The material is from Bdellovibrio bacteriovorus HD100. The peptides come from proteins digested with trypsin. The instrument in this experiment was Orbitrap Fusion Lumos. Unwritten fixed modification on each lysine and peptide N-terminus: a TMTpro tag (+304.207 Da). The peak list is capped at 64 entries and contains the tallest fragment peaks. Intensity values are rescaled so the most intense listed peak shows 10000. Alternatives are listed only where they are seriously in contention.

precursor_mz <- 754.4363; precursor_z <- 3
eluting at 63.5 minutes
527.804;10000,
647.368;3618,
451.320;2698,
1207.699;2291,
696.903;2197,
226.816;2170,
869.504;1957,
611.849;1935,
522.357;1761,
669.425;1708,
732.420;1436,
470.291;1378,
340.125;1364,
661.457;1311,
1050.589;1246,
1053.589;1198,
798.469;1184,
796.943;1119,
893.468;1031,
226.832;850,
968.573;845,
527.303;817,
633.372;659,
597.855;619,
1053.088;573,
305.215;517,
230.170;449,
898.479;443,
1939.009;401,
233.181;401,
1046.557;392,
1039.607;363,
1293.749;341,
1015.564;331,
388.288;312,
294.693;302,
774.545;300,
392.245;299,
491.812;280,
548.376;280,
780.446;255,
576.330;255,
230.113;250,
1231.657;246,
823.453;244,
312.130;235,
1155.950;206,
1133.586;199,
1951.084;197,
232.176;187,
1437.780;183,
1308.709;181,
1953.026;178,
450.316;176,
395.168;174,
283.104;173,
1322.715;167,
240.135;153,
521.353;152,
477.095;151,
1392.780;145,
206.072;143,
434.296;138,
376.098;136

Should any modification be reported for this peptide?
No reportable modification.

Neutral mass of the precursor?
2260.287 Da, where the mass equals 3 times (m/z − 1.00728).

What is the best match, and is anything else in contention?
SKDDPAAVAEFAK (99%)

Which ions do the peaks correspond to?
  527.804 b(4)^2+
  647.368 b(7)^2+
  451.320 y(1)
  1207.699 y(9)
  696.903 b(8)^2+
  869.504 y(5)
  611.849 b(6)^2+
  522.357 y(2)
  669.425 y(3)
  732.420 b(9)^2+
  470.291 b(3)^2+
  798.469 y(4)
  796.943 b(10)^2+
  968.573 y(6)
  305.215 whole tag
  1039.607 y(7)
  392.245 b(1)
  576.330 b(5)^2+
  1322.715 y(10)
  240.135 int. PAA
  434.296 y(1)-NH3

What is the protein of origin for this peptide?
Cytochrome c domain-containing protein (Bd0284, Q6MR17), residues 163 to 175.